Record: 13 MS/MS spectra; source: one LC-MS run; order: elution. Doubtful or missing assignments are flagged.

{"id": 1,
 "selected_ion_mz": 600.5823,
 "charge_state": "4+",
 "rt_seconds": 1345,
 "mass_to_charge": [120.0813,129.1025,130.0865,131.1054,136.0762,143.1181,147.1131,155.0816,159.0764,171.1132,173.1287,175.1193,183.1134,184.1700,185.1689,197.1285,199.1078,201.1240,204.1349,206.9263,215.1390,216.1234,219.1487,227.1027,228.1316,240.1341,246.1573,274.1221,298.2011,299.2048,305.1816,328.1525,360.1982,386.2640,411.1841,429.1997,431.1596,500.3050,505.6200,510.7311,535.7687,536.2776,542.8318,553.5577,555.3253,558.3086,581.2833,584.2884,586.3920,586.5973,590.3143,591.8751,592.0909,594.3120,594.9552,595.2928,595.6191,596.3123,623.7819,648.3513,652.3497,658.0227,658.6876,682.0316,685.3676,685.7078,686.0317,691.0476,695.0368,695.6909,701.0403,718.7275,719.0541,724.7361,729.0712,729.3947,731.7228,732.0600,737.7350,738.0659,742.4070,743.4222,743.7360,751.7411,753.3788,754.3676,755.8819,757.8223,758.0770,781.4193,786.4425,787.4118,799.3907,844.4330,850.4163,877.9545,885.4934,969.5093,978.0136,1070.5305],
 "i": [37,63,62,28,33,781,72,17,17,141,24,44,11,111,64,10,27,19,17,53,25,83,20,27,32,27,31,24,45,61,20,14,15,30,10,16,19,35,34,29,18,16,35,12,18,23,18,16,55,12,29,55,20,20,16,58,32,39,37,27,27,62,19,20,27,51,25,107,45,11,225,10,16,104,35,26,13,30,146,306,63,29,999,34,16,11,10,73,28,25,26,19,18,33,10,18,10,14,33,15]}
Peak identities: 147.1131: y1; 786.4425: y7; 505.6200: y13+++; 658.0227: y17+++; 691.0476: y18+++; 724.7361: y19+++; 743.7360: y20+++; 781.4193: y21+++; 171.1132: b2; 228.1316: b3; 751.7411: b21+++; 129.1025: y1-H2O; 130.0865: y1-NH3; 877.9545: y15-NH3++; 978.0136: y17-NH3++; 143.1181: a2; 596.3123: p-NH3++++; 159.0764: internal GT; 173.1287: internal TV-CO; 183.1134: internal TV-H2O; 201.1240: internal TV
Top candidate: GLGTVSLQERRETSVAVRPSEK
Estimated probability: 0.90
Other contenders: none
Share of listed intensity explained: 48%; Source protein: DNA-directed RNA polymerase subunit beta (PF1564, Q8U0M3)

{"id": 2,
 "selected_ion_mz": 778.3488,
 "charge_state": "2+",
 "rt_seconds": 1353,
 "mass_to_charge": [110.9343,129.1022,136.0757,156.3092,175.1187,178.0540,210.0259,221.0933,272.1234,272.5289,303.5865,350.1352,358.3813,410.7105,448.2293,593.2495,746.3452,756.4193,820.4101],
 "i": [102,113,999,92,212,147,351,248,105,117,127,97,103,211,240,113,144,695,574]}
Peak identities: 175.1187: y1; 448.2293: y3; 820.4101: y6; 410.7105: y6++; 221.0933: b2; 350.1352: b3; 756.4193: y6-CH4SO; 746.3452: p-CH4SO++; 272.1234: internal DGV; 136.0757: Y immonium
Top candidate: YGEDGVDPM[Oxidation]KSWR
Estimated probability: 0.90
Other contenders: none
Share of listed intensity explained: 74%

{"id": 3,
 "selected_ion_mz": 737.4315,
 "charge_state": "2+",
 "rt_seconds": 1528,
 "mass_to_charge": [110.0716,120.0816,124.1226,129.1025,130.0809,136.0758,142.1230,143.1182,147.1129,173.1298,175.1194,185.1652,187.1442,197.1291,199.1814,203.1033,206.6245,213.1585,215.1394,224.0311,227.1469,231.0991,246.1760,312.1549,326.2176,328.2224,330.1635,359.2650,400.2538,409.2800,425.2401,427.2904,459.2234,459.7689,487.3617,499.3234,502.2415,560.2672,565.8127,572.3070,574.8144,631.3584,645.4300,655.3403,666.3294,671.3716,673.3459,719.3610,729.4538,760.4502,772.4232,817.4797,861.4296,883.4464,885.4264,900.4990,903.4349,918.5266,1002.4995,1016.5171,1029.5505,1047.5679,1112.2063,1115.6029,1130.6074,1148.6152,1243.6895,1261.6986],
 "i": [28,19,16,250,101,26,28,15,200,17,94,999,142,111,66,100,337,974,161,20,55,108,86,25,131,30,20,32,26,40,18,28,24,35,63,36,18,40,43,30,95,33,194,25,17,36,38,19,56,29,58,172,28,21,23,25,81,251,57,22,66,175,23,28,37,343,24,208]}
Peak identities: 147.1129: y1; 359.2650: y3; 487.3617: y4; 645.4300: y6; 760.4502: y7; 817.4797: y8; 918.5266: y9; 459.7689: y9++; 1047.5679: y10; 1148.6152: y11; 574.8144: y11++; 1261.6986: y12; 631.3584: y12++; 213.1585: b2; 427.2904: b4; 1115.6029: b11; 129.1025: y1-H2O; 1029.5505: y10-H2O; 1130.6074: y11-H2O; 565.8127: y11-H2O++; 1243.6895: y12-H2O; 409.2800: b4-H2O; 185.1652: a2; 187.1442: internal IT-CO; 197.1291: internal IT-H2O; 203.1033: internal TE-CO; 215.1394: internal IT; 231.0991: internal TE; 328.2224: internal IIT; 400.2538: internal GTKL
Top candidate: VIITETGDGTKLVK
Estimated probability: 0.99
Other contenders: none
Share of listed intensity explained: 74%; Source protein: DNA-directed RNA polymerase subunit beta (PF1564, Q8U0M3)

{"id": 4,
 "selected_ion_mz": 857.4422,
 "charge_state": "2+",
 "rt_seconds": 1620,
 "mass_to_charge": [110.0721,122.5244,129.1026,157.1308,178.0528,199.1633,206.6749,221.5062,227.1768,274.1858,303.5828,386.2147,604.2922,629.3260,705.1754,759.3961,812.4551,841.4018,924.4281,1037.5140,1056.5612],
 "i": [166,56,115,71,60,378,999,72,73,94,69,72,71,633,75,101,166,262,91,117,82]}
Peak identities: 274.1858: y2; 629.3260: y5; 841.4018: y7; 227.1768: b2
Top candidate: LIEEKLM[Oxidation]PDPEEVR
Estimated probability: 0.90
Other contenders: none
Share of listed intensity explained: 28%

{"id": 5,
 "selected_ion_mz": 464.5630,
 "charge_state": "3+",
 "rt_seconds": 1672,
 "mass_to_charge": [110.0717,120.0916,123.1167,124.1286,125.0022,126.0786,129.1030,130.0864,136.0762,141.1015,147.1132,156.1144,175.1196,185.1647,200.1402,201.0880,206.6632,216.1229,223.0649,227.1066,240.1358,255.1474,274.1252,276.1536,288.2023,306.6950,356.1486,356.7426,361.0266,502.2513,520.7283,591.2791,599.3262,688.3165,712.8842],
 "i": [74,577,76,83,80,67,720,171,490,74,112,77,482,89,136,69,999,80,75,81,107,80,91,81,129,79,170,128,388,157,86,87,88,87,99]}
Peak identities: 147.1132: y1; 276.1536: y2; 502.2513: y4; 688.3165: y6; 591.2791: b6; 129.1030: y1-H2O; 130.0864: y1-NH3
Top candidate: VDGTAFIGEPEEK
Estimated probability: 0.90
Other contenders: none
Share of listed intensity explained: 22%; Source protein: DNA-directed RNA polymerase subunit beta (PF1564, Q8U0M3)

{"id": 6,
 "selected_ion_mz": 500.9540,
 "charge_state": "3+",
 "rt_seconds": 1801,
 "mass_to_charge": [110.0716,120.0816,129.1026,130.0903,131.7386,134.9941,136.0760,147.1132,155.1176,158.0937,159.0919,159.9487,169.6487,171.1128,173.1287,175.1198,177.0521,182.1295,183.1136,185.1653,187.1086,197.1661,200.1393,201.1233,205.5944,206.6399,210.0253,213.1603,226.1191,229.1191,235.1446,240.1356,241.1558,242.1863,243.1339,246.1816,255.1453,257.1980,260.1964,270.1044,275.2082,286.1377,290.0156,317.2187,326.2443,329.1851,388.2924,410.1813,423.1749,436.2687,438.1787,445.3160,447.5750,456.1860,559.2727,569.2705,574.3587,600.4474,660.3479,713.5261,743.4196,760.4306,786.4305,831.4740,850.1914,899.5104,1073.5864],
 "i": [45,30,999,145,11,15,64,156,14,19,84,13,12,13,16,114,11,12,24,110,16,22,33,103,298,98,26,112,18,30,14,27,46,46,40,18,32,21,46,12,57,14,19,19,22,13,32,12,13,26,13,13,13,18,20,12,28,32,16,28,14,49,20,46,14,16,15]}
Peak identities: 147.1132: y1; 246.1816: y2; 317.2187: y3; 445.3160: y4; 574.3587: y5; 760.4306: y6; 831.4740: y7; 1073.5864: y9; 200.1393: b2; 329.1851: b3; 129.1026: y1-H2O; 743.4196: y6-NH3; 182.1295: b2-H2O; 183.1136: b2-NH3; 159.0919: W immonium
Top candidate: AKEVLEAWEKAVK
Estimated probability: 0.90
Other contenders: none
Share of listed intensity explained: 43%; Source protein: DNA-directed RNA polymerase subunit Rpo11 (rpo11, Q8U4N1)

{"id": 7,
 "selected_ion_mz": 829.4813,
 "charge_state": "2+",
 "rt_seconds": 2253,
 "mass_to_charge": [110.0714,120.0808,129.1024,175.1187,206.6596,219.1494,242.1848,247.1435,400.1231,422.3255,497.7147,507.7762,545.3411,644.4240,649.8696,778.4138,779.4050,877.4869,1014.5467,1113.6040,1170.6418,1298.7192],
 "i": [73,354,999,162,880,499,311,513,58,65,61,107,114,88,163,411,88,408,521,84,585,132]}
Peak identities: 175.1187: y1; 778.4138: y7; 877.4869: y8; 1014.5467: y9; 507.7762: y9++; 1113.6040: y10; 1170.6418: y11; 1298.7192: y12; 649.8696: y12++; 247.1435: b2; 545.3411: b5; 644.4240: b6; 219.1494: a2; 242.1848: internal LK; 110.0714: H immonium; 120.0808: F immonium
Top candidate: FVLKGVHVSFANALR
Estimated probability: 0.99
Other contenders: none
Share of listed intensity explained: 68%; Source protein: DNA-directed RNA polymerase subunit Rpo3 (rpo3, Q8U0E4)

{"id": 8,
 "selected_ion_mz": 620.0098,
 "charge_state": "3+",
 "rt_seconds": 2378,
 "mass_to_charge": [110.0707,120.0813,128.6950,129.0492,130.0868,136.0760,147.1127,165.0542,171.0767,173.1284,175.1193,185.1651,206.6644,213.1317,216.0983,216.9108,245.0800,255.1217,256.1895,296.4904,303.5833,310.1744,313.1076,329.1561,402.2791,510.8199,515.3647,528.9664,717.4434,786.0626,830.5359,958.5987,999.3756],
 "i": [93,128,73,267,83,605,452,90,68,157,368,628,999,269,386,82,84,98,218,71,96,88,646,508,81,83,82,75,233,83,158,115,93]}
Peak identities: 175.1193: y1; 402.2791: y3; 515.3647: y4; 717.4434: y6; 830.5359: y7; 958.5987: y8; 185.1651: a2
Top candidate: VLTNVDEEQLAMLVKR
Estimated probability: 0.90
Other contenders: none
Share of listed intensity explained: 22%; Source protein: CBS domain-containing protein (PFDSM3638_09190, A0A5C0XRM8)

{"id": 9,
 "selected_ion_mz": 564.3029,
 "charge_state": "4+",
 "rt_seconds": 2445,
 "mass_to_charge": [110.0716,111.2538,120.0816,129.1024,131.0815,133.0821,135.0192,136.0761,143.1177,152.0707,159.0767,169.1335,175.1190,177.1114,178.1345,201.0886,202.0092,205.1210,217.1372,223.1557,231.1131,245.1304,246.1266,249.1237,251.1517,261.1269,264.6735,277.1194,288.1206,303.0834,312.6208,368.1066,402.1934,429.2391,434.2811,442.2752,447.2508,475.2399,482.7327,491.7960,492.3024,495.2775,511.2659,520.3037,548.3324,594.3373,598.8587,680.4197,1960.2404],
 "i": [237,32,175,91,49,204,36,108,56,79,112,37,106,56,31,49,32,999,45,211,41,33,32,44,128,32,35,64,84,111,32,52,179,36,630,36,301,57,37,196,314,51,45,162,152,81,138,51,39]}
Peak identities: 175.1190: y1; 442.2752: y4; 434.2811: y8++; 491.7960: y9++; 548.3324: y10++; 598.8587: y11++; 251.1517: b2; 495.2775: b4; 594.3373: b5; 680.4197: y6-NH3; 223.1557: a2; 110.0716: H immonium
Top candidate: HIMLVADM[Oxidation]MTLDGIVRPIGR
Estimated probability: 0.50
Other contenders: HIMLVADMM[Oxidation]TLDGIVRPIGR 0.35
Source protein: DNA-directed RNA polymerase subunit Rpo1C (rpo1C, Q8U0M5)

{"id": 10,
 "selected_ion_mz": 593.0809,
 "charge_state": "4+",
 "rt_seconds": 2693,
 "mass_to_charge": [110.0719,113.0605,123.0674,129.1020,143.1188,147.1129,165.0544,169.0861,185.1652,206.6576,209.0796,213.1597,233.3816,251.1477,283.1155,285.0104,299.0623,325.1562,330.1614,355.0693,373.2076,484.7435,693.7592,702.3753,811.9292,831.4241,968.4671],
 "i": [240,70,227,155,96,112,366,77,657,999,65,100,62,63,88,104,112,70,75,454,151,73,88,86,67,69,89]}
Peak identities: 702.3753: y6; 831.4241: y7; 968.4671: y8; 484.7435: y8++; 811.9292: y15++; 213.1597: b2; 185.1652: a2; 110.0719: H immonium
Top candidate: LVAVQHVSNALGVIHEVEELGR
Estimated probability: 0.60
Other contenders: none

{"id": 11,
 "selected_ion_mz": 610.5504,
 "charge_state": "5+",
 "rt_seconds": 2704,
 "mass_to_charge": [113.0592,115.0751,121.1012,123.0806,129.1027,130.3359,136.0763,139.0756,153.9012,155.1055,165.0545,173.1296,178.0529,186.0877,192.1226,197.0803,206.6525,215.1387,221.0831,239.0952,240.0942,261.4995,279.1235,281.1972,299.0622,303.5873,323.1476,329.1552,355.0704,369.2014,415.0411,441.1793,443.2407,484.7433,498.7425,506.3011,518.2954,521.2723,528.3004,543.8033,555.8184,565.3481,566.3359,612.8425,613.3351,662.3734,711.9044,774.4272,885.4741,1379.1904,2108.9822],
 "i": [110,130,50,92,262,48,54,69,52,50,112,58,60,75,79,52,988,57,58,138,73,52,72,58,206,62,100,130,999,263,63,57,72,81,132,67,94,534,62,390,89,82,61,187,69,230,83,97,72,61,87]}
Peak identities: 774.4272: y7; 206.6525: b4++; 555.8184: b10++; 612.8425: b11++; 662.3734: b12++; 711.9044: b13++; 129.1027: y1-H2O; 885.4741: y8-NH3; 443.2407: y8-NH3++; 281.1972: b3-H2O; 136.0763: Y immonium
Top candidate: GKLIGYDIHLNVVLANAELLQDGEVVKK
Estimated probability: 0.60
Other contenders: none

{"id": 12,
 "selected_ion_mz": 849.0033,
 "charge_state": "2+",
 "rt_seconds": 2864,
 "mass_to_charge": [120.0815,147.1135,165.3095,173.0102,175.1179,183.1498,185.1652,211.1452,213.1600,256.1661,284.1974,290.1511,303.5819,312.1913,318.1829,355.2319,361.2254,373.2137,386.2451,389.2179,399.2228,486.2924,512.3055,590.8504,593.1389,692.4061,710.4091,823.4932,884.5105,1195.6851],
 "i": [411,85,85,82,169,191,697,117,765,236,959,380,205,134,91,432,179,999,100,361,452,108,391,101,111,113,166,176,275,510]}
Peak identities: 147.1135: y1; 373.2137: y3; 486.2924: y4; 884.5105: y8; 1195.6851: y11; 213.1600: b2; 284.1974: b3; 355.2319: b4; 185.1652: a2; 183.1498: internal PI-CO; 211.1452: internal PI; 256.1661: internal IAA; 290.1511: internal AAF; 312.1913: internal PIT; 399.2228: internal ITPS; 512.3055: internal PSTLI; 120.0815: F immonium
Top candidate: VIAAFPITPSTLIPEK
Estimated probability: 0.99
Other contenders: none
Share of listed intensity explained: 79%; Source protein: Pyruvate synthase subunit PorA (porA, Q51804)

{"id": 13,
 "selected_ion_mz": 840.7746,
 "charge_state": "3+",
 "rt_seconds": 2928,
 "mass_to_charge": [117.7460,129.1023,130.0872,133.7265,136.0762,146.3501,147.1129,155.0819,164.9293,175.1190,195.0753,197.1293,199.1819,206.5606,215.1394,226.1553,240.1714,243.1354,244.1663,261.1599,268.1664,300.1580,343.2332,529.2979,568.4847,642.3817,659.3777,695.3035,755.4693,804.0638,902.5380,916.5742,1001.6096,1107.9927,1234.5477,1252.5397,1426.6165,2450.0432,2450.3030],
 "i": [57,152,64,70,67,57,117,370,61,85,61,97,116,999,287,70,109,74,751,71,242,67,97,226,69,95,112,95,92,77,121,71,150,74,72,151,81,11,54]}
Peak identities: 147.1129: y1; 244.1663: y2; 343.2332: y3; 529.2979: y5; 642.3817: y6; 755.4693: y7; 902.5380: y8; 1001.6096: y9; 243.1354: b2; 1252.5397: b11; 129.1023: y1-H2O; 130.0872: y1-NH3; 226.1553: y2-H2O; 1234.5477: b11-H2O; 695.3035: b13-NH3++; 215.1394: a2; 155.0819: internal PG; 197.1293: internal VP; 261.1599: internal FL; 268.1664: internal PGI; 300.1580: internal LAD
Top candidate: ELADIDHENTNPGIVFLIGEVPK
Estimated probability: 0.90
Other contenders: none
Share of listed intensity explained: 61%; Source protein: tRNA(Ile2) 2-agmatinylcytidine synthetase TiaS (tiaS, A0A5C0XU96)

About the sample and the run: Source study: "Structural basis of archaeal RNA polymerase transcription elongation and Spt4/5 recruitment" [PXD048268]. organism=Pyrococcus furiosus. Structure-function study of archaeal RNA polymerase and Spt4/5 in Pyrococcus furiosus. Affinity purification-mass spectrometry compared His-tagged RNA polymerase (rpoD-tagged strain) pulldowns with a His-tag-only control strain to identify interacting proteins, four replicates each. His-tag pulldown on MagneHis beads from lysed cells, acetone precipitation, SDS-PAGE with 23 gel slices, in-gel trypsin digestion, C18 nanoLC, Q Exactive HF DDA Top30; Mascot-merged results per lane. Sample details: material: His-tag affinity eluate from cell lysate; genotype: His-tagged rpoD (RNA polymerase subunit D); treatment: pulldown bait: His-tagged RNA polymerase; time: 12 hours growth; medium: half-strength SME with yeast extract, peptone, pyruvate; setting: 95 °C, anaerobic. Protease for the digest: trypsin. What were the spectra measured on? Q Exactive HF.